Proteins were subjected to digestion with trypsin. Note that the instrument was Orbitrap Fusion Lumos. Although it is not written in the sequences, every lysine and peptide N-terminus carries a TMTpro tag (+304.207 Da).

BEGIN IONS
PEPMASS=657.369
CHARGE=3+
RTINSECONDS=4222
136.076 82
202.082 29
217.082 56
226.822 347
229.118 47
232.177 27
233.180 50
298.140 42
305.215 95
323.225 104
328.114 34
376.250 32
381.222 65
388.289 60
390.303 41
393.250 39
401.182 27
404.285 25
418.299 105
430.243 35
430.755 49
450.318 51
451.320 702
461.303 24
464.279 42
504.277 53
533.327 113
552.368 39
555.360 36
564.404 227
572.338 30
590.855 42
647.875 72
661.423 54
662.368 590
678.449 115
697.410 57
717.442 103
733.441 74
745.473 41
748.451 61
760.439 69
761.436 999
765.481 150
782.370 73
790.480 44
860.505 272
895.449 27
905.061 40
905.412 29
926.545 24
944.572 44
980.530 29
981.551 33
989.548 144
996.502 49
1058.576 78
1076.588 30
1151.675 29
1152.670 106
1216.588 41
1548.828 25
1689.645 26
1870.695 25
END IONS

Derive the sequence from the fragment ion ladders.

A precursor at m/z 657.369 with charge 3+ means a neutral mass of 1969.085 Da.

y ions: C-terminus first, starting mass water plus a proton (19.018):
y1 451.320: +432.302 = K(+304.21)
y2 564.404: +113.084 = L/I
y3 678.449: +114.045 = N
y4 765.481: +87.032 = S
y6 981.551: +216.070 = possibly D + T, or E + S (order not shown)
From: last y ion; to: whole peptide (MH+); difference: 988.54 = an unassigned stretch

The b series is read from the N-terminus and starts from a proton (1.007):
b1 418.299: +417.292 = L/I with the terminal +304.21
b2 533.327: +115.028 = D
b3 662.368: +129.041 = possibly E
b4 761.436: +99.068 = V
b5 860.505: +99.069 = V
b6 989.548: +129.043 = E
b7 1076.588: +87.040 = S

Across the two ladders, b 1076.588 to the complement of y 765.481: 129.03 = E

Together the steps give LD{129.041}VVESESNLK, with each open stretch written as its mass. L is written for L/I.

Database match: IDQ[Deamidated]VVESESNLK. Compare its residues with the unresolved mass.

- Q[Deamidated]: calculated 129.043, observed 129.041
The whole peptide comes to 1969.086 Da, against 1969.085 measured.

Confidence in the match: 99%
Explained peaks: 761.436 [b4+], 451.320 [y1+], 662.368 [b3+], 860.505 [b5+], 564.404 [y2+], 765.481 [y4+], 989.548 [b6+], 678.449 [y3+], 533.327 [b2+], 418.299 [b1+], 305.215 [tag ion], 1058.576 [b7-H2O+], 733.441 [a4+], 748.451 [y4-NH3+], 217.082 [ES internal], 661.423 [y3-NH3+], 229.118 [Q[Deamidated]V internal], 390.303 [a1+], 981.551 [y6+], 1076.588 [b7+], 202.082 [SN internal]